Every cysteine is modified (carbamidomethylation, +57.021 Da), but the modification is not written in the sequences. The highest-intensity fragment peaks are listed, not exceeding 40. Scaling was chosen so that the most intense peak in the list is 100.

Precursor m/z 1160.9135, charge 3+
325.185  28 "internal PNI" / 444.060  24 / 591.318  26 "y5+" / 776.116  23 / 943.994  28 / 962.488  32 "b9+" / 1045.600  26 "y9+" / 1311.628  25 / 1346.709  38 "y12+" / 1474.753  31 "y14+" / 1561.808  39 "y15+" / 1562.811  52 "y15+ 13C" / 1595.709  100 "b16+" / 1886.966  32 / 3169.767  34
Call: KYGLDATNVGDEGGFAPNISGATEALDLLMEAIK (60%)

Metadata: Taxonomy: Toxoplasma gondii GT1. Protease for the digest: trypsin. Acquisition instrument: Q Exactive Plus.